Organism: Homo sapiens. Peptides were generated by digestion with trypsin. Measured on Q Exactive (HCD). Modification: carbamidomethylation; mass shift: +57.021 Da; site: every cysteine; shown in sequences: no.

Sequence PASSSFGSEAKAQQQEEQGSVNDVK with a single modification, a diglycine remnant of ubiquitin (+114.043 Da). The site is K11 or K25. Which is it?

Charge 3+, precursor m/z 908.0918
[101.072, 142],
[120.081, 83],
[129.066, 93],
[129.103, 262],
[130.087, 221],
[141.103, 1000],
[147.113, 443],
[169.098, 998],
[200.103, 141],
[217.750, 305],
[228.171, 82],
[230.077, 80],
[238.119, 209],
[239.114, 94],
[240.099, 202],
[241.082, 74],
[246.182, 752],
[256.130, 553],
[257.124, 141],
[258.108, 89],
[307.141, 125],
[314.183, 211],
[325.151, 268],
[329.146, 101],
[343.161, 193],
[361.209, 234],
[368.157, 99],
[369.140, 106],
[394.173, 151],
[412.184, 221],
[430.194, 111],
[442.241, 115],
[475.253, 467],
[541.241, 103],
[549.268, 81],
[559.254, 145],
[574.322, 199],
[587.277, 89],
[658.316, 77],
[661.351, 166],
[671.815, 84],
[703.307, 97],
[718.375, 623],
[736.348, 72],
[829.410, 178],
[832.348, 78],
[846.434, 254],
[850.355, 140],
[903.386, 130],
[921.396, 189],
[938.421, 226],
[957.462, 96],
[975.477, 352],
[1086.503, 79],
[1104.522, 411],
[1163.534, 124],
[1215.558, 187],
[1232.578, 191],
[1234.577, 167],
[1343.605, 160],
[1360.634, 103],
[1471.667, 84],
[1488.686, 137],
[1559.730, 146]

Placement on K11 fits y1 at 147.113, y2 at 246.182 and y7 at 718.375; placement on K25 does not. Site assignment: K11 (PASSSFGSEAK[GG]AQQQEEQGSVNDVK).

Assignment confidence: confident
Peak annotations:
immonium Q 101.072
immonium F 120.081
y1-H2O 129.103
y1-NH3 130.087
a2 141.103
y1 147.113
b2 169.098
internal AQ 200.103
y2-H2O 228.171
internal ND 230.077
b3-H2O 238.119
internal QE-H2O 240.099
y2 246.182
b3 256.130
internal QQ 257.124
internal QE 258.108
internal AK[GG] 314.183
b4-H2O 325.151
internal VND 329.146
b4 343.161
y3 361.209
b5-H2O 412.184
b5 430.194
internal K[GG]AQ 442.241
y4 475.253
b6-H2O 559.254
y5 574.322
y6 661.351
y12-H2O^2 671.815
b8-H2O 703.307
y7 718.375
y8-NH3 829.410
b9-H2O 832.348
y8 846.434
b9 850.355
b10-H2O 903.386
b10 921.396
y9-H2O 957.462
y9 975.477
y10-H2O 1086.503
y10 1104.522
b11 1163.534
y11-NH3 1215.558
y11 1232.578
b12 1234.577
y12-NH3 1343.605
y12 1360.634
y13-NH3 1471.667
y13 1488.686
y14 1559.730